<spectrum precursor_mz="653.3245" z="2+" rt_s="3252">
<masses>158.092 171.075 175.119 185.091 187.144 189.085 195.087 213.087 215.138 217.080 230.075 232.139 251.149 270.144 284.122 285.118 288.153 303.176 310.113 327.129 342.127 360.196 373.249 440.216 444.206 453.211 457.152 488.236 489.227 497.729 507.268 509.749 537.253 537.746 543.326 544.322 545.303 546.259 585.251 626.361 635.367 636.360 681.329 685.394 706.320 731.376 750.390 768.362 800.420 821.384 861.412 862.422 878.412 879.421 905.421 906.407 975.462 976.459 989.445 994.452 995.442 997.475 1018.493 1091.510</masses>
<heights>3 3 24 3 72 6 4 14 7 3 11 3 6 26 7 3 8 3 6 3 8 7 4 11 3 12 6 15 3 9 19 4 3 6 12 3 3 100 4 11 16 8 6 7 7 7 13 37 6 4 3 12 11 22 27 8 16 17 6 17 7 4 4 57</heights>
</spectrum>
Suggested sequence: TIPDEDKFQGR
Probability: 99%
Precursor mass error: -1.2 ppm; Intensity explained: 59%; Cleavages seen: 9 of 10; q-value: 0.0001; Protein: DUF4389 domain-containing protein (SPO0456, Q5LW86); Location: 2-12; Protein's organism: Ruegeria pomeroyi; Observed mass: 1304.634 Da; Residues the ladder does not order: T1-I2
Peak assignments: 175.119: y1, 232.139: y2, 360.196: y3, 507.268: y4, 635.367: y5, 750.390: y6, 879.421: y7, 440.216: y7++, 994.452: y8, 497.729: y8++, 1091.510: y9, 546.259: y9++, 215.138: b2, 158.092: y1-NH3, 861.412: y7-H2O, 862.422: y7-NH3, 976.459: y8-H2O, 489.227: y8-NH3++, 537.253: y9-H2O++, 537.746: y9-NH3++, 187.144: a2, 185.091: int. PD-CO, 213.087: int. PD, 342.127: int. PDE, 457.152: int. PDED, 585.251: int. PDEDK
Another precursor seems to contribute: HGDHEWGDVVR (2+, m/z 653.80): 195.087: b2, 310.113: b3, 545.303: y5, 731.376: y6, 997.475: y8

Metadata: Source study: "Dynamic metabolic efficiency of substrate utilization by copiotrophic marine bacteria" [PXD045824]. Species listed for the study: Alteromonas macleodii and Ruegeria pomeroyi DSS-3. Sample details: strain: DSS-3; material: cells; medium: acetate. The proteins underwent trypsin digestion. Recorded on Orbitrap Fusion.